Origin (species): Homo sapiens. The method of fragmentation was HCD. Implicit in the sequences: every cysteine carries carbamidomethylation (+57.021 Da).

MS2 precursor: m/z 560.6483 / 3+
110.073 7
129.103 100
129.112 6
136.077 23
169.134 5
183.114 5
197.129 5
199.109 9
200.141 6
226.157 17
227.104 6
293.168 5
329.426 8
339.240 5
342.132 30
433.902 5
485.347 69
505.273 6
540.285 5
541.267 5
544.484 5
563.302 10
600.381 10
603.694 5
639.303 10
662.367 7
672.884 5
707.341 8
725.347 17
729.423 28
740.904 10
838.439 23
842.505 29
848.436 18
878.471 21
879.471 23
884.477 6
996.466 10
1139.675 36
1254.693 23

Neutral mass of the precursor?
Take the m/z, subtract 1.00728, multiply what remains by 3, and you get 1678.923 Da.

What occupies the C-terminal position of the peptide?
It is lysine (K).

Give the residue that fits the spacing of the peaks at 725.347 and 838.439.
Peak-to-peak difference 113.092; matches leucine or isoleucine (L/I), residue mass 113.084.

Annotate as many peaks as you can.
485.347 → y4
600.381 → y5
729.423 → y6
842.505 → y7
1139.675 → y10
1254.693 → y11
740.904 → y13++
200.141 → b2
541.267 → b5
725.347 → b7
838.439 → b8
129.103 → y1-H2O
183.114 → b2-NH3
707.341 → b7-H2O
199.109 → int. PE-CO
226.157 → int. KP
227.104 → int. PE
339.240 → int. PKI
342.132 → int. PED
639.303 → int. PEDPSL

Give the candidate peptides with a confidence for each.
AKPEDPSLLEDPKIK
Chance of being right: 99%
Alternatives: -

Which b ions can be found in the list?
b2, b5, b7 and b8.

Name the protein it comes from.
Aldo-keto reductase family 1 member B10 (AKR1B10, O60218), residues 221 to 235; number of other genes with the same peptide: 1.

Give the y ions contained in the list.
y4, y5, y6, y7, y10, y11 and y13.